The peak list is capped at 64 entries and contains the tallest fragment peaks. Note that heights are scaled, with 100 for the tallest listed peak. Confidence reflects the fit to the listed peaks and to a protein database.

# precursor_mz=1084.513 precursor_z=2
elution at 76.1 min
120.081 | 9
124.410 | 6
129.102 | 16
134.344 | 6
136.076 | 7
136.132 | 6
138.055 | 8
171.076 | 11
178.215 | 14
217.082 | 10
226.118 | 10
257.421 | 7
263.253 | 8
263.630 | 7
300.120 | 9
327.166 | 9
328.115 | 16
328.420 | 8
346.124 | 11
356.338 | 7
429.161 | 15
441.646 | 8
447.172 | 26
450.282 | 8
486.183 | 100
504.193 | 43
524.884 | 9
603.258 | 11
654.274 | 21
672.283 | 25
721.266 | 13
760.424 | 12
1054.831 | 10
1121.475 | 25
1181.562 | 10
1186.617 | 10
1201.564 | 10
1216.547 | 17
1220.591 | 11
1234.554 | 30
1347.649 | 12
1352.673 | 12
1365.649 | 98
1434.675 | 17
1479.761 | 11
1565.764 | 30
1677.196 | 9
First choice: [Acetyl]-STDTGVSLPSYEEDQGSKLI
Confidence: 0.90
Close rivals: nothing close
Molecular formula: C92H146N22O38
Intensity explained: 56%
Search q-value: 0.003
Protein's organism: Homo sapiens
Residues whose order the peaks leave open: S1-D3, S7-L8, P9-S10, Y11-E13, D14-I20
Fragment annotation:
120.081 | 9 (?)
124.410 | 6 (?)
129.102 | 16 (?)
134.344 | 6 (?)
136.076 | 7 (Y immonium)
136.132 | 6 (?)
138.055 | 8 (?)
171.076 | 11 (?)
178.215 | 14 (?)
217.082 | 10 (int. TD)
226.118 | 10 (?)
257.421 | 7 (?)
263.253 | 8 (?)
263.630 | 7 (?)
300.120 | 9 (?)
327.166 | 9 (?)
328.115 | 16 (b(3)-H2O)
328.420 | 8 (?)
346.124 | 11 (b(3))
356.338 | 7 (?)
429.161 | 15 (b(4)-H2O)
441.646 | 8 (?)
447.172 | 26 (b(4))
450.282 | 8 (?)
486.183 | 100 (b(5)-H2O)
504.193 | 43 (b(5))
524.884 | 9 (?)
603.258 | 11 (b(6))
654.274 | 21 (?)
672.283 | 25 (b(7)-H2O)
721.266 | 13 (int. PSYEED)
760.424 | 12 (y(7))
1054.831 | 10 (?)
1121.475 | 25 (?)
1181.562 | 10 (y(10))
1186.617 | 10 (?)
1201.564 | 10 (?)
1216.547 | 17 (?)
1220.591 | 11 (?)
1234.554 | 30 (?)
1347.649 | 12 (y(12)-H2O)
1352.673 | 12 (?)
1365.649 | 98 (y(12))
1434.675 | 17 (?)
1479.761 | 11 (?)
1565.764 | 30 (y(14))
1677.196 | 9 (?)

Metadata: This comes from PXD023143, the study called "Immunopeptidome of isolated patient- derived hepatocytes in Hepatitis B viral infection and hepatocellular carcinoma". Species of origin: Homo sapiens. Experimental condition: extract: HLA-I bound peptides (immunoprecipitation). Prep note: protease digestion skipped. Acquisition details: instrument Orbitrap Fusion Lumos, fragmentation HCD.